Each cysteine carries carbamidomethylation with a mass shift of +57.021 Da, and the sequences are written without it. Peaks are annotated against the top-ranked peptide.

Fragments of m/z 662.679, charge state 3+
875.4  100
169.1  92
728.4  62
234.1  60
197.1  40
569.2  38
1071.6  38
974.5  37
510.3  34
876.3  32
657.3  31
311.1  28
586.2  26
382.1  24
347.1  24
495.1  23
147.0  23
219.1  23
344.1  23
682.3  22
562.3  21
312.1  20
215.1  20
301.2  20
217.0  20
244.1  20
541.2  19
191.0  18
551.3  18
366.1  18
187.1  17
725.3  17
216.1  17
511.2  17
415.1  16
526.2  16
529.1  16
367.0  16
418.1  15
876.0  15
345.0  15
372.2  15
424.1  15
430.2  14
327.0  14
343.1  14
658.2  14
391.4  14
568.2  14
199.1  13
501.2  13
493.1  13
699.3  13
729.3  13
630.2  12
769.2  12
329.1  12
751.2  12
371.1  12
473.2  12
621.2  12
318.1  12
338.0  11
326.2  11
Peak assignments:
y(1) +K: 147.0
y(2) +S: 234.1
y(3) +L: 347.1
y(4) +Y: 510.3
y(5) +F: 657.3
y(6) +A: 728.4
y(7) +F: 875.4
y(8) +V: 974.5
y(9) +P: 1071.6
b(2) +LT: 215.1
b(3) +N: 329.1
b(6) +EGA: 586.2
b(7) +I: 699.3
b(2)-H2O: 197.1
b(3)-H2O: 311.1
b(6)-H2O: 568.2
b(6)-NH3: 569.2
b(7)-NH3: 682.3
a(2): 187.1
a(3): 301.2
a(4): 430.2
y(5)+i: 658.2
y(6)+i: 729.3
Best match: LTNEGAISEPVFAFYLSK 99%
Modified residues: none
Molecular formula: C93H140N20O28
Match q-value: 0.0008
Measured neutral mass: 1985.015 Da
Order not shown by the fragments: L1-T2, E4-A6, S8-E9

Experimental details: The proteins had been digested by trypsin. Fragmented using HCD. Fragment masses are of low resolution, good to about 0.5 m/z.